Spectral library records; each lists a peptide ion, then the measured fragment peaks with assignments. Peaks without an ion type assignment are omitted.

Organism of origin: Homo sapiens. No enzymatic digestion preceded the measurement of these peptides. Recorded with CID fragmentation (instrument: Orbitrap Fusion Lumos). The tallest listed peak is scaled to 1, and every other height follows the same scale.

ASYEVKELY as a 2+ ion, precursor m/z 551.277
-----
  943.4771 = 0.133 <y7>
  920.4725 = 1.000 <b8>
  902.4603 = 0.035 <b8-H2O>
  807.3888 = 0.118 <b7>
  780.4151 = 0.155 <y6>
  762.4047 = 0.040 <y6-H2O>
  678.3467 = 0.022 <b6>
  651.3712 = 0.242 <y5>
  542.7714 = 0.053 <p-H2O^2 iso1>
  542.2719 = 0.045 <p-H2O^2>
  534.2941 = 0.025 <y4-H2O>
  532.2396 = 0.062 <b5-H2O>
  515.7565 = 0.015 <y8^2>
  479.2124 = 0.014 <internal SYEV>
  472.2419 = 0.257 <y7^2>
  463.2364 = 0.018 <y7-H2O^2>
  460.7404 = 0.063 <b8^2>
  451.7340 = 0.020 <b8-H2O^2>
  451.1819 = 0.099 <b4>
  433.1706 = 0.026 <b4-H2O>
  424.2106 = 0.013 <y3>
  423.1871 = 0.018 <a4>
  406.1966 = 0.016 <y3-H2O>
  392.1810 = 0.025 <internal YEV>
  371.2289 = 0.027 <internal KEL>
  353.2176 = 0.012 <internal KEL-H2O>
  304.1288 = 0.064 <b3-H2O>
  295.1651 = 0.044 <y2>
  293.1129 = 0.054 <internal YE>
  243.1339 = 0.018 <internal EL>
  215.1389 = 0.012 <internal EL-CO>
  182.0811 = 0.232 <y1>
-----
Estimated confidence: 99%

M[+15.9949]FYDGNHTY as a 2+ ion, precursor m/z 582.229
-----
  1016.4097 = 0.063 <y8>
  881.3218 = 0.094 <b7>
  869.3413 = 1.000 <y7>
  851.3327 = 0.197 <y7-H2O>
  744.2668 = 0.028 <b6>
  706.2792 = 0.670 <y6>
  688.2665 = 0.172 <y6-H2O>
  591.2503 = 0.277 <y5>
  550.2264 = 0.806 <p-CH4SO^2>
  534.2273 = 0.027 <y4>
  509.2032 = 0.044 <b4-CH4SO>
  491.6852 = 0.257 <b8^2>
  458.1741 = 0.486 <b3>
  441.1646 = 0.050 <b7^2>
  435.1735 = 0.026 <y7^2>
  426.1666 = 0.024 <y7-H2O^2>
  420.1873 = 0.069 <y3>
  410.1784 = 0.023 <internal GNHT>
  402.1772 = 0.055 <y3-H2O>
  295.1105 = 0.386 <b2>
  283.1284 = 0.071 <y2>
  267.1157 = 0.440 <a2>
  265.1176 = 0.018 <y2-H2O>
  231.1126 = 0.075 <b2-CH4SO>
  182.0809 = 0.061 <y1>
-----
Estimated confidence: 99%

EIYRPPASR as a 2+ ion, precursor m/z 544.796
-----
  914.4733 = 0.121 <b8>
  896.4628 = 0.090 <b8-H2O>
  886.4814 = 0.017 <a8>
  829.4319 = 0.153 <y7-NH3>
  827.4398 = 0.026 <b7>
  809.4308 = 0.076 <b7-H2O>
  666.3685 = 0.085 <y6-NH3>
  562.2987 = 0.197 <b4>
  527.2934 = 1.000 <y5>
  510.2648 = 0.051 <y5-NH3>
  509.2834 = 0.076 <y5-H2O>
  480.2746 = 0.450 <y8^2>
  471.2690 = 0.022 <y8-H2O^2>
  433.2556 = 0.015 <internal IYR>
  430.2408 = 0.052 <y4>
  423.7327 = 0.037 <y7^2>
  415.2189 = 0.037 <y7-NH3^2>
  388.1870 = 0.016 <b3-H2O>
  353.1811 = 0.011 <internal PPAS>
  342.1990 = 0.017 <y6^2>
  333.6876 = 0.011 <y6-NH3^2>
  320.1714 = 0.028 <internal YR>
  264.1501 = 0.040 <y5^2>
  262.1508 = 0.013 <y2>
  245.1248 = 0.017 <y2-NH3>
  243.1340 = 0.016 <b2>
  225.1233 = 0.012 <b2-H2O>
  215.1392 = 0.063 <a2>
  175.1190 = 0.064 <y1>
-----
Estimated confidence: 99%

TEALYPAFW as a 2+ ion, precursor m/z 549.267
-----
  893.4427 = 0.212 <b8>
  746.3698 = 0.086 <b7>
  683.3198 = 0.184 <y5>
  675.3356 = 0.030 <b6>
  578.2819 = 0.734 <b5>
  560.2687 = 0.111 <b5-H2O>
  520.2555 = 1.000 <y4>
  415.2180 = 0.124 <b4>
  352.1646 = 0.058 <y2>
  205.0971 = 0.032 <y1>
-----
Estimated confidence: 99%

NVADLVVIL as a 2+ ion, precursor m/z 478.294
-----
  824.4875 = 1.000 <b8>
  807.4600 = 0.107 <b8-NH3>
  742.4730 = 0.120 <y7>
  724.4614 = 0.021 <y7-H2O>
  711.4037 = 0.864 <b7>
  694.3741 = 0.127 <b7-NH3>
  612.3345 = 0.797 <b6>
  513.2660 = 0.029 <b5>
  443.3230 = 0.056 <y4>
  344.2541 = 0.433 <y3>
  245.1857 = 0.439 <y2>
  214.1180 = 0.033 <b2>
  186.1237 = 0.054 <a2>
-----
Estimated confidence: 99%